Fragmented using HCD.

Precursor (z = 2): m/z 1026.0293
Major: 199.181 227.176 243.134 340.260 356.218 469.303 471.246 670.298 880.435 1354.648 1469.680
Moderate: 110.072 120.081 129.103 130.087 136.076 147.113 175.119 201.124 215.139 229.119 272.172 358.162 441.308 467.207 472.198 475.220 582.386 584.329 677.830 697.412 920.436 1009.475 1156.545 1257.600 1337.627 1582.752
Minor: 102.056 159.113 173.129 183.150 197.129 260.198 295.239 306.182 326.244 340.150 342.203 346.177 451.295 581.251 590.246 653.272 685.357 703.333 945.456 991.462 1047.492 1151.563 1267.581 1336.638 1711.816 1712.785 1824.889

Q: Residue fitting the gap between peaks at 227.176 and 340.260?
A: It works out to 113.084, which fits leucine or isoleucine (L/I) (residue mass 113.084).

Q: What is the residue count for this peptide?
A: It contains 18 residues.

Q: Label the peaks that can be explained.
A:
102.056: imm E
110.072: imm H
120.081: imm F
199.181: a2
201.124: int(LD-CO)
215.139: int(LE-CO)
227.176: b2
229.119: int(LD)
243.134: int(LE)
340.150: int(ELD-H2O)
340.260: b3
346.177: int(PTF)
356.218: int(ILE)
358.162: int(ELD)
441.308: a4
451.295: b4-H2O
467.207: int(PTHM)
469.303: b4
471.246: int(LELD)
472.198: y4
475.220: int(PTFE)
581.251: int(PTHMN)
582.386: b5
653.272: y6-NH3
670.298: y6
677.830: y12(2+)
685.357: int(PTFEPI)
697.412: b6
880.435: y8
991.462: y9-H2O
1009.475: y9
1156.545: y10
1257.600: y11
1336.638: y12-H2O
1337.627: y12-NH3
1354.648: y12
1469.680: y13
1582.752: y14
1711.816: y15
1824.889: y16

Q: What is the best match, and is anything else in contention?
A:
1. LILELDPTFEPIPTHMNA, 0.99

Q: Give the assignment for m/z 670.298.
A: Peak m/z 670.298 -> y6: the last 6 residues (PTHMNA), charge 1+.

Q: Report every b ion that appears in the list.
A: b2, b3, b4, b5 and b6.

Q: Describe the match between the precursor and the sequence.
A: The expected m/z is 1026.0295, making the error -0.2 ppm.